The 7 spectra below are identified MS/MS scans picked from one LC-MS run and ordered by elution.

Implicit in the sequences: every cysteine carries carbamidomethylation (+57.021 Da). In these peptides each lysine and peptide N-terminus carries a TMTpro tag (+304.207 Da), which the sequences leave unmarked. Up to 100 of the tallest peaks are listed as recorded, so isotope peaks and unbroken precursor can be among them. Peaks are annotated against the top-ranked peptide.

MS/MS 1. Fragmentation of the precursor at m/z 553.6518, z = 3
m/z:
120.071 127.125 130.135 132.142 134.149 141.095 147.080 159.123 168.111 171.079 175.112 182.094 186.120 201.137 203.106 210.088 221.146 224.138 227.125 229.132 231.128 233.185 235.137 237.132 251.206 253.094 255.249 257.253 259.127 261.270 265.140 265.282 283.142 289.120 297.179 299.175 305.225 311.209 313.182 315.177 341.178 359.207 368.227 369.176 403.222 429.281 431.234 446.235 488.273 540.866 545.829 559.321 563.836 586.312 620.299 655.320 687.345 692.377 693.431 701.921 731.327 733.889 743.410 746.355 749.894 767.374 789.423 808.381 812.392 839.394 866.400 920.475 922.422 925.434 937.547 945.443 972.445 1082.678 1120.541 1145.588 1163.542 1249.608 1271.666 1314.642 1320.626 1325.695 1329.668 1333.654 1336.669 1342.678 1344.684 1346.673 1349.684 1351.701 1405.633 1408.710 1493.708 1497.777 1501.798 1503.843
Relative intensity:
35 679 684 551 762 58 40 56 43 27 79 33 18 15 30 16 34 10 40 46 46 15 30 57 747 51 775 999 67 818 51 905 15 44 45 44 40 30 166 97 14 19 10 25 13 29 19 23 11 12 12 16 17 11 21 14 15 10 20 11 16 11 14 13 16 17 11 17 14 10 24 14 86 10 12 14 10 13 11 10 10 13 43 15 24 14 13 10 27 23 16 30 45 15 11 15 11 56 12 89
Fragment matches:
- 127.13: tag reporter
- 130.14: tag reporter
- 132.14: tag reporter
- 134.15: tag reporter
- 359.21: y3
- 446.24: y4
- 563.84: b6^2
- 620.30: y6
- 808.38: y8
- 922.42: y10
Leading candidate: KGGSTSSSPSR
Chance of being right: 90%
Theoretical neutral mass: 1657.9244 Da
Matched intensity: 30%
Bond coverage: 6 of 10
Organism: Cricetulus griseus

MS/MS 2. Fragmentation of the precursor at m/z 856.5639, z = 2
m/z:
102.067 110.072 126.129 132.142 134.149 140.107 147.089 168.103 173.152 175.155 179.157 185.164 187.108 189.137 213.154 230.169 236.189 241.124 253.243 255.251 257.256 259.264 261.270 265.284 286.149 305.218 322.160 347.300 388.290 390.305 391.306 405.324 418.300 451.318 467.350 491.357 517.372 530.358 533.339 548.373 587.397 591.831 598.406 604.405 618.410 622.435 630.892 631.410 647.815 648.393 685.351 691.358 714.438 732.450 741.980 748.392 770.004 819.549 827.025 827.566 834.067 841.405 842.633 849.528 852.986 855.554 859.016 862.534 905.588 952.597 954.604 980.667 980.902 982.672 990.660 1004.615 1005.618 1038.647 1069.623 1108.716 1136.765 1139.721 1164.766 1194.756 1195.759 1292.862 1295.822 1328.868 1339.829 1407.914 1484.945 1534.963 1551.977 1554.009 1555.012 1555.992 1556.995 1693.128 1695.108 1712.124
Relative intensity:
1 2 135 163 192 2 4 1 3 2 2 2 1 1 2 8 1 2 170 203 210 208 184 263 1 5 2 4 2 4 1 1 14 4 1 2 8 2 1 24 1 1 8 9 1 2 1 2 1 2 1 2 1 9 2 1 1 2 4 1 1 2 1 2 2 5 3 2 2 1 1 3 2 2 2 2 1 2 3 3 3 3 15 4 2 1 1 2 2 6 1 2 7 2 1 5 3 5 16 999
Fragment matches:
- 126.13: tag reporter
- 132.14: tag reporter
- 134.15: tag reporter
- 390.31: a1
- 391.31: a1 iso1
- 418.30: b1
- 451.32: y1
- 517.37: b2
- 530.36: y2-H2O
- 548.37: y2
- 604.41: b3
- 631.41: b6^2
- 714.44: b4-H2O
- 732.45: b4
- 980.67: y3
- 1108.72: y4
- 1136.77: a5
- 1164.77: b5
- 1712.12: parent
Leading candidate: LVSQKPK
Chance of being right: 90%
Theoretical neutral mass: 1711.1178 Da
Matched intensity: 53%
Bond coverage: 6 of 6

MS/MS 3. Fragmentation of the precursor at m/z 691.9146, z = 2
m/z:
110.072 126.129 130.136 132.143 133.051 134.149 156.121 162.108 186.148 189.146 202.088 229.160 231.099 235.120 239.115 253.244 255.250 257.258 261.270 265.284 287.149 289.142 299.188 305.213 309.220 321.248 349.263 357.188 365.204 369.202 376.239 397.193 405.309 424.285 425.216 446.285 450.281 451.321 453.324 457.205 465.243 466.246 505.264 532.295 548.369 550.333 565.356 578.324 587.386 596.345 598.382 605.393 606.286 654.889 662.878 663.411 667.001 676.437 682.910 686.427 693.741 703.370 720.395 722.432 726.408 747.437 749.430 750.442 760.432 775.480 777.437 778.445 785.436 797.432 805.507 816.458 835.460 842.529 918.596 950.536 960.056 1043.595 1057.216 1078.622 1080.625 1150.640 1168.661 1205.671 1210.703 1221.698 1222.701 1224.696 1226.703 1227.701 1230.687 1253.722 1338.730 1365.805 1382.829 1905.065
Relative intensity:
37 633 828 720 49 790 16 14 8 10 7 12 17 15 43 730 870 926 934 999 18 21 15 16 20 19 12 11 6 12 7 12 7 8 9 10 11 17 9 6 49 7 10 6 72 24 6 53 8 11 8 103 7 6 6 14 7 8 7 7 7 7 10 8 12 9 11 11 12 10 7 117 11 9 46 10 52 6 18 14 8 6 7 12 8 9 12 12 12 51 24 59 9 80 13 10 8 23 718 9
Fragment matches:
- 126.13: tag reporter
- 130.14: tag reporter
- 132.14: tag reporter
- 134.15: tag reporter
- 305.21: tag ion
- 451.32: y1
- 465.24: b1
- 466.25: b1 iso1
- 548.37: y2
- 550.33: a2
- 578.32: b2
- 605.39: y3
- 663.41: a3
- 682.91: parent-H2O^2
- 750.44: a4
- 760.43: b4-H2O
- 778.45: b4
- 805.51: y5
- 835.46: b5
- 918.60: y6
- 1382.83: parent
Leading candidate: CLLSGPK
Chance of being right: 90%
Theoretical neutral mass: 1381.8249 Da
Matched intensity: 44%
Bond coverage: 5 of 6

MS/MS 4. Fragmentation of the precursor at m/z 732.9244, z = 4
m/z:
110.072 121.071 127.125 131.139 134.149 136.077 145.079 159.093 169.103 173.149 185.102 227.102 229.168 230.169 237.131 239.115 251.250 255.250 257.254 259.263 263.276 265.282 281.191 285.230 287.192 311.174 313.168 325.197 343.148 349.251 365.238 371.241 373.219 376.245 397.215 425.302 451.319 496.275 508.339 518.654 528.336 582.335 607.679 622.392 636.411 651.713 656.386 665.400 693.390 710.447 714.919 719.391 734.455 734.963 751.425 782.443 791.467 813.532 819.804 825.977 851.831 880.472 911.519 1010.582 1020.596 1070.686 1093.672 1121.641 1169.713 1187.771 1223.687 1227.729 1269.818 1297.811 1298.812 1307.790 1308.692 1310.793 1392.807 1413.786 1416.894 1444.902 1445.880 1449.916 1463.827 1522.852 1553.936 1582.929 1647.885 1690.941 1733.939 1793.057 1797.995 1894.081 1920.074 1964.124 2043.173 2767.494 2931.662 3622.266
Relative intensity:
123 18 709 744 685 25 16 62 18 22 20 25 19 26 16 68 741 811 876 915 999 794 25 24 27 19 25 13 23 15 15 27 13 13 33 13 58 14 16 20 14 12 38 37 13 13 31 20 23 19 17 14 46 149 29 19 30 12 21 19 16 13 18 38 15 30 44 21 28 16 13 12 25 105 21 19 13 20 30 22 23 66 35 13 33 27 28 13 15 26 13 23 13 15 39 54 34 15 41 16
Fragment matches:
- 110.07: imm(H)
- 127.13: tag reporter
- 131.14: tag reporter
- 134.15: tag reporter
- 136.08: imm(Y)
- 451.32: y1
- 508.34: y2
- 622.39: y3
- 751.43: y4
- 791.47: b8^2
- 880.47: y13^2
- 1070.69: b4
- 1121.64: y8
- 1269.82: a6
- 1297.81: b6
- 1298.81: b6 iso1
- 1444.90: b7
- 1964.12: b12
Leading candidate: KLYGVQFHPEVGLTENGK
Chance of being right: 90%
Theoretical neutral mass: 2927.6691 Da
Matched intensity: 29%
Bond coverage: 11 of 17

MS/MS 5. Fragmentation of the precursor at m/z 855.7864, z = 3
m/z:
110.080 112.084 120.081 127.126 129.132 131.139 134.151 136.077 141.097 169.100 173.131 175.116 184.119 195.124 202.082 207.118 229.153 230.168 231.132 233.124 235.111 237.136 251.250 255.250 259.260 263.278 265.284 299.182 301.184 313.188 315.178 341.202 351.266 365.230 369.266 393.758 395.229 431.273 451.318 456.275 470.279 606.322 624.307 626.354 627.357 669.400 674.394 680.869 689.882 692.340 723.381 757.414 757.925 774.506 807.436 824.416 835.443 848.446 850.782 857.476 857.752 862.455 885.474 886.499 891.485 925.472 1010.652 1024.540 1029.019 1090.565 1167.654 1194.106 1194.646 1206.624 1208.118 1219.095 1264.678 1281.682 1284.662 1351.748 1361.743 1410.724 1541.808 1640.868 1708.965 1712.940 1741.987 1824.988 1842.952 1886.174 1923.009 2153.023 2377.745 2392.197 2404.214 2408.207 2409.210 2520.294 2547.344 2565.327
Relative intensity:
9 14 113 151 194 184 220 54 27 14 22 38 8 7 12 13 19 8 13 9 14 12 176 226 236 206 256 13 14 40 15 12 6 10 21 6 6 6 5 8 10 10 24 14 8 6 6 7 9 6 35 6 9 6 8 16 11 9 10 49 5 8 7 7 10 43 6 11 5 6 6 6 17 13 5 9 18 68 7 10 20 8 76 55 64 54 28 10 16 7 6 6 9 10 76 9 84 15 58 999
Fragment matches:
- 120.08: imm(F)
- 127.13: tag reporter
- 129.13: tag reporter
- 131.14: tag reporter
- 134.15: tag reporter
- 136.08: imm(Y)
- 175.12: y1
- 470.28: b5^2
- 624.31: y6
- 680.87: b10-H2O^2
- 689.88: b10^2
- 723.38: y7
- 824.42: y8
- 862.46: b13-H2O^2
- 925.47: y9
- 1024.54: y10
- 1194.65: b8
- 1264.68: b9-NH3
- 1281.68: b9
- 1284.66: y12
- 1361.74: b10-NH3
- 1541.81: b11
- 1640.87: b12
- 1824.99: b14-H2O
- 1842.95: b14
- 2565.33: parent
Leading candidate: FRPSFPASSPYVTTVGGTSFR
Chance of being right: 90%
Theoretical neutral mass: 2564.3348 Da
Matched intensity: 53%
Bond coverage: 10 of 20

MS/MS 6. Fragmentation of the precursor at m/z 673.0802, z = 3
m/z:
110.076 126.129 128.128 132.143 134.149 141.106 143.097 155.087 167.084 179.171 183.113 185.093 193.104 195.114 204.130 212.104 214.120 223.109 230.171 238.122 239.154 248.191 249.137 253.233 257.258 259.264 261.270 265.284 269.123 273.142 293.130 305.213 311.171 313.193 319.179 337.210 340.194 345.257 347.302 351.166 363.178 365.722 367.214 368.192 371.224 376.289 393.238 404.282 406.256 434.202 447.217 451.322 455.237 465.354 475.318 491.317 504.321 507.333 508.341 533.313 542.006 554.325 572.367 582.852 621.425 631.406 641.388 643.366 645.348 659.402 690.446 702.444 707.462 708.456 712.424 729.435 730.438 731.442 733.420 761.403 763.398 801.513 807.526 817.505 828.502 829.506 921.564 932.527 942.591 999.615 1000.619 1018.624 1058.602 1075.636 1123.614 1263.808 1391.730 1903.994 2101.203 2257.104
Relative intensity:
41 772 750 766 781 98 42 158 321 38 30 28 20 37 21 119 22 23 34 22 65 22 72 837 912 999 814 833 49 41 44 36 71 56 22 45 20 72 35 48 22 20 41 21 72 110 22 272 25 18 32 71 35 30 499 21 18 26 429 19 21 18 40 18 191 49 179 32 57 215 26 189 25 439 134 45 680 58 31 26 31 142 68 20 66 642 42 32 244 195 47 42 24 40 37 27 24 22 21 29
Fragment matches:
- 126.13: tag reporter
- 128.13: tag reporter
- 132.14: tag reporter
- 134.15: tag reporter
- 269.12: int(GPN)
- 305.21: tag ion
- 311.17: int(PNV)
- 368.19: int(GPNV)
- 376.29: a1
- 404.28: b1
- 451.32: y1
- 475.32: b2
- 491.32: y2-NH3
- 508.34: y2
- 572.37: b3
- 621.43: y3
- 631.41: a4
- 641.39: b4-H2O
- 659.40: b4
- 690.45: y4-H2O
- 702.44: a5
- 708.46: y4
- 712.42: b5-H2O
- 730.44: b5
- 731.44: b5 iso1
- 801.51: a6
- 807.53: y5
- 829.51: b6
- 921.56: y6
- 942.59: b7
- 999.62: b8
- 1000.62: b8 iso1
- 1018.62: y7
- 1058.60: y8-NH3
- 1075.64: y8
Leading candidate: VAPSAVLGPNVSIGK
Chance of being right: 99%
Theoretical neutral mass: 2016.2229 Da
Matched intensity: 55%
Bond coverage: 14 of 14
Organism: Cricetulus griseus

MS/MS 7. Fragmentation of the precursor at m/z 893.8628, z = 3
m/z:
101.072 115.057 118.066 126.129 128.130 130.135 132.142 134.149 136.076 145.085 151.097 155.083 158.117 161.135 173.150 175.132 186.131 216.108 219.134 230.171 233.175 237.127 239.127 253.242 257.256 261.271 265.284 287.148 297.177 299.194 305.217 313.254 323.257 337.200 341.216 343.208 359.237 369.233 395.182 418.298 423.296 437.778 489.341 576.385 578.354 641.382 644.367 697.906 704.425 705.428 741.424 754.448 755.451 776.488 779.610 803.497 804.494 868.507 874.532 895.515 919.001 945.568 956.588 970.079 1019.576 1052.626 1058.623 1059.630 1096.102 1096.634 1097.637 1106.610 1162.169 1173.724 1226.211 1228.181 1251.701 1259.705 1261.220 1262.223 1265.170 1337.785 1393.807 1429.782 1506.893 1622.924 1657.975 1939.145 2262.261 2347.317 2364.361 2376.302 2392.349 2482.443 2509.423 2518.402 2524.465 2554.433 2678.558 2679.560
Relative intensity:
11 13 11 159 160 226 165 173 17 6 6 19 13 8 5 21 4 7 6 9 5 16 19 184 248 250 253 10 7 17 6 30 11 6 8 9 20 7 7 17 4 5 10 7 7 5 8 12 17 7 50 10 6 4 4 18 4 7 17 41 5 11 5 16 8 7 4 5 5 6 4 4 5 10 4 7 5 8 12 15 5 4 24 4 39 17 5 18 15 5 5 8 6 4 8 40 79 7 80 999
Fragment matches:
- 101.07: imm(Q)
- 126.13: tag reporter
- 128.13: tag reporter
- 130.14: tag reporter
- 132.14: tag reporter
- 134.15: tag reporter
- 136.08: imm(Y)
- 359.24: y3
- 418.30: b1
- 644.37: y6
- 704.43: b4
- 705.43: b4 iso1
- 741.42: y7
- 803.50: b5
- 804.49: b5 iso1
- 874.53: b6
- 945.57: b7
- 970.08: b13^2
- 1173.72: y8
- 1393.81: y10
- 1506.89: y11
- 1939.15: b13
- 2262.26: y19
- 2364.36: a18
- 2392.35: b18
- 2679.56: parent
Leading candidate: IASQVAALDLGYKPGIDAIR
Chance of being right: 90%
Theoretical neutral mass: 2678.5616 Da
Matched intensity: 56%
Bond coverage: 12 of 19
Organism: Cricetulus griseus

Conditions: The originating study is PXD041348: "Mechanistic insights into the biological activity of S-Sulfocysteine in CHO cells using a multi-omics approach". The sample was sourced from Cricetulus griseus. Recorded for this sample: run type: fraction series; strain: CHO-K1 GS; material: cells; extract: tryptic peptides, high pH reversed-phase fraction; fraction: fraction 4. Digested with trypsin. Instrument of acquisition: timsTOF Pro.